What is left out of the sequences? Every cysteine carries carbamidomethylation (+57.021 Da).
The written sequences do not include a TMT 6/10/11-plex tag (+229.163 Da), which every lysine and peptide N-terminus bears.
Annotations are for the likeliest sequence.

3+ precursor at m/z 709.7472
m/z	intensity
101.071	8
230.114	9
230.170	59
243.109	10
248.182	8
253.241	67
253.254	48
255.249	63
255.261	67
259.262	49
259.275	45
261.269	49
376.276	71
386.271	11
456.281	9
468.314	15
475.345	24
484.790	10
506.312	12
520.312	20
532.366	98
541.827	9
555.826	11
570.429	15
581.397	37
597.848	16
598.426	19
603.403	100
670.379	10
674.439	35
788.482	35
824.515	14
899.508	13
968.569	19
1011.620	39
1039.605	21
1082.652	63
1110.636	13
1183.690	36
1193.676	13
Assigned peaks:
101.071	Imm-Q
230.114	TQ internal
230.170	whole tag
243.109	QN internal
376.276	y1+
386.271	b1+
456.281	b6++
468.314	b2-NH3+
475.345	y2+
484.790	b7++
520.312	b8++
532.366	y3+
555.826	b9++
570.429	a3+
581.397	b3-NH3+
598.426	b3+
603.403	y4+
670.379	b11++
674.439	y5+
788.482	y6+
824.515	b5+
899.508	y7-NH3+
968.569	b7+
1011.620	a8+
1039.605	b8+
1082.652	a9+
1110.636	b9+
1193.676	b10-H2O+
First choice: RVIPESGAATQNAAGVK (prob. 0.99)
Modified residues: only the fixed ones; Elemental formula: C86[13C]8H161N25[15N]2O28; Error: -0.7 ppm; Matched intensity: 63%; Bonds covered: 13 of 16; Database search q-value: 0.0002; From protein: 2-oxoglutarate dehydrogenase, mitochondrial (MGAL_10B090584, A0A8B6D0A9); Location: 856-872; Organism: Mytilus galloprovincialis

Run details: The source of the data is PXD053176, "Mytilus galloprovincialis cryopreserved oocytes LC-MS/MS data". The sample analysed here came from Mytilus galloprovincialis. Recorded for this sample: material: oocytes; multiplexed conditions: seawater control, DMSO 1.5 M, ethylene glycol 1.5 M, each cryoprotectant with flash freezing or monitored slow freezing; fraction: 6. Protein digestion was performed with trypsin. Spectra were acquired on LTQ Orbitrap Elite.